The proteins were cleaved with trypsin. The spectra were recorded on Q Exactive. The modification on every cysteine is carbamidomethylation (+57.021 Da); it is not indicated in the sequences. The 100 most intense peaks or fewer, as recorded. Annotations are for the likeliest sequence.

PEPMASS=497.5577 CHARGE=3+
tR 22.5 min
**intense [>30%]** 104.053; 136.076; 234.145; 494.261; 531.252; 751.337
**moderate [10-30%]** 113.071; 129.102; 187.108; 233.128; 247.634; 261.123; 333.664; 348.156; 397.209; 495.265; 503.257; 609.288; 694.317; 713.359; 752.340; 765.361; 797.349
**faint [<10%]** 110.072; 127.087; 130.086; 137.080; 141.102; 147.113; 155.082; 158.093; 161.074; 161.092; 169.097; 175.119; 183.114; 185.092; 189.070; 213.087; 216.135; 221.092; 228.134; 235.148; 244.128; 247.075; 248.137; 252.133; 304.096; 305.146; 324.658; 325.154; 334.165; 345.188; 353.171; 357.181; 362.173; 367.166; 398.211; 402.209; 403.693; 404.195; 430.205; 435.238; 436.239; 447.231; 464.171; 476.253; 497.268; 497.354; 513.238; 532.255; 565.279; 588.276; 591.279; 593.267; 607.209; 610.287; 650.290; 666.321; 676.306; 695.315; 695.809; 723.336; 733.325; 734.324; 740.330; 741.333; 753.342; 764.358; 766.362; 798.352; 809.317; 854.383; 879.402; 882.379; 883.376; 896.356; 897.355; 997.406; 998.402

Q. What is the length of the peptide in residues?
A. Number of residues: 13.

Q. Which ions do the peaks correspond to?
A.
147.113  y1
234.145  y2
397.209  y3
494.261  y4
247.634  y4++
609.288  y5
305.146  y5++
740.330  y6
797.349  y7
345.188  b3
402.209  b4
531.252  b5
694.317  b6
751.337  b7
882.379  b8
997.406  b9
129.102  y1-H2O
130.086  y1-NH3
216.135  y2-H2O
476.253  y4-H2O
591.279  y5-H2O
513.238  b5-H2O
676.306  b6-H2O
733.325  b7-H2O
367.166  b7-H2O++
161.092  a2
503.257  a5
666.321  a6
854.383  a8
161.074  int(GM-CO)
185.092  int(DP-CO)
189.070  int(GM)
213.087  int(DP)
221.092  int(YG)
233.128  int(PY-CO)
247.075  int(MD)
261.123  int(PY)
304.096  int(GMD)
348.156  int(PYS)
430.205  int(SRGE)
104.053  imm M
136.076  imm Y
137.080  imm Y 13C
235.148  y2 13C
248.137  y4++ 13C
398.211  y3 13C
495.265  y4 13C
532.255  b5 13C
610.287  y5 13C
695.315  b6 13C
734.324  b7-H2O 13C
741.333  y6 13C
752.340  b7 13C
753.342  b7 13C2
798.352  y7 13C
883.376  b8 13C
998.402  b9 13C

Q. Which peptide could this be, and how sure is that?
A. TSRGEYGMDPYSK - 0.99